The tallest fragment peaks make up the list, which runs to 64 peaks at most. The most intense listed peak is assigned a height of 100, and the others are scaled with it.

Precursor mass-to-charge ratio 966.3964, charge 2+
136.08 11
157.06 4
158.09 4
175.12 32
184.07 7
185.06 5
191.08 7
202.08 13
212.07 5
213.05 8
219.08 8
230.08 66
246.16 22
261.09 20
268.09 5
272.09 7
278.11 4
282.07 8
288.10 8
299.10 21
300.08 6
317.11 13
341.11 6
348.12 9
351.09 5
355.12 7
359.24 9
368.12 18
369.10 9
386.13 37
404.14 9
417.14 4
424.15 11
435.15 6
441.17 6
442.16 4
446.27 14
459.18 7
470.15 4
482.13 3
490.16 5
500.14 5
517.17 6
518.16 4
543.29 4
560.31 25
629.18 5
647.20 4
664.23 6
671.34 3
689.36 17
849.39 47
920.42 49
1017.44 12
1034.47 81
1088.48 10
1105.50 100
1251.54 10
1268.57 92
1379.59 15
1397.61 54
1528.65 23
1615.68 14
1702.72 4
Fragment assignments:
175.12: y1 +R
246.16: y2 +A
359.24: y3 +I
446.27: y4 +S
560.31: y5 +N
689.36: y6 +E
849.39: y7 +C[Carbamidomethyl]
920.42: y8 +A
1034.47: y9 +N
1105.50: y10 +A
1268.57: y11 +Y
1397.61: y12 +E
1528.65: y13 +M
1615.68: y14 +S
1702.72: y15 +S
230.08: b2 +ND
317.11: b3 +S
404.14: b4 +S
664.23: b6 +ME
158.09: y1-NH3
543.29: y5-NH3
1017.44: y9-NH3
1088.48: y10-NH3
1251.54: y11-NH3
1379.59: y12-H2O
212.07: b2-H2O
213.05: b2-NH3
299.10: b3-H2O
300.08: b3-NH3
386.13: b4-H2O
517.17: b5-H2O
518.16: b5-NH3
647.20: b6-NH3
202.08: a2
191.08: internal-SM-CO
219.08: internal-SM
261.09: internal-ME
348.12: internal-SME
424.15: internal-MEY
435.15: internal-SSME
136.08: immonium Y
Call: NDSSMEYANAC[Carbamidomethyl]ENSIAR (99%)
PTMs: carbamidomethylation on C11
Calculated mass: 1930.7785 Da
Intensity explained: 87%
Backbone bonds with an ion: 15 of 16
Protein: Piwi-like protein Siwi (LOC118265711, A0A2H1VJ96)
Residues: 566-582
Protein's organism: Spodoptera frugiperda
Precursor neutral mass: 1930.778 Da
Stretches of unproven order: N1-D2

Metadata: The study's record names Spodoptera frugiperda and Trichoplusia ni. Sample conditions: strain: Sf21; material: cells; extract: tryptic peptides, high pH reversed-phase prefractionated; method: MaxQuant Andromeda peak list, HCD FTMS. The digest was prepared with trypsin. Fragments with a clear isotope pattern were recalculated as singly charged ions.